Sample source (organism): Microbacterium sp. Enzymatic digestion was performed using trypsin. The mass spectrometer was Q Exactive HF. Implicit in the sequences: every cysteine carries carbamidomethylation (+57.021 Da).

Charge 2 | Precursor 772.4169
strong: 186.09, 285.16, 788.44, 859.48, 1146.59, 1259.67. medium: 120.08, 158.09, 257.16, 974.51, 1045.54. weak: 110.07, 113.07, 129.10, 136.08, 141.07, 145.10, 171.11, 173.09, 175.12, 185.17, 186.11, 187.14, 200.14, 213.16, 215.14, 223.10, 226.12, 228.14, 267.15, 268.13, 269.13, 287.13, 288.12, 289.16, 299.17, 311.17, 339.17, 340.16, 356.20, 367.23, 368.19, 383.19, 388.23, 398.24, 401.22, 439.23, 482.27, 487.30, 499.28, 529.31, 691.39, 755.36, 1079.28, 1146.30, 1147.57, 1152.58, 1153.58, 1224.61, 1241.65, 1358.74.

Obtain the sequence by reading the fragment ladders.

In neutral form, the 2+ precursor at m/z 772.4169 has a mass of 1542.819 Da.

y series, reading in from the C-terminus, initial value water plus a proton (19.018):
y1 175.12: +156.10 = R
y2 289.16: +114.04 = N
y3 388.23: +99.07 = V
y4 487.30: +99.07 = V
y6 691.39: +204.09 = a gap consistent with F + G
y7 788.44: +97.05 = P
y8 859.48: +71.04 = A
y9 974.51: +115.03 = D
y10 1045.54: +71.03 = A
y11 1146.59: +101.05 = T
y12 1259.67: +113.08 = L/I
y13 1358.74: +99.07 = V
From the last y ion to the intact peptide (MH+): 185.09 = a gap consistent with A + N, or G + Q

In the b series, reading runs from the N-terminus and begins at a proton (1.007):
b2 186.09: +185.08 = a gap consistent with A + N, or G + Q
b3 285.16: +99.07 = V
b4 398.24: +113.08 = L/I
b5 499.28: +101.04 = T

These steps get as far as <gap 185.08>VLTADAP<gap 204.09>VVNR, leaving the gaps open. L stands for leucine or isoleucine, which have the same mass.

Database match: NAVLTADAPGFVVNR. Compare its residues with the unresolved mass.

- NA: calculated 185.080, observed 185.08
- GF: calculated 204.090, observed 204.09
Peptide mass: 1542.815 Da (calculated).

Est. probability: 99%
Annotated peaks:
175.12	y1
289.16	y2
388.23	y3
487.30	y4
691.39	y6
788.44	y7
859.48	y8
974.51	y9
1045.54	y10
1146.59	y11
1259.67	y12
1358.74	y13
186.09	b2
285.16	b3
398.24	b4
499.28	b5
1241.65	y12-H2O
267.15	b3-H2O
268.13	b3-NH3
482.27	b5-NH3
158.09	a2
257.16	a3
145.10	int TA-CO
171.11	int AV
173.09	int TA
185.17	int VL-CO
187.14	int LT-CO
213.16	int VL
215.14	int LT
226.12	int APG
288.12	int TAD
401.22	int PGFV
120.08	F immonium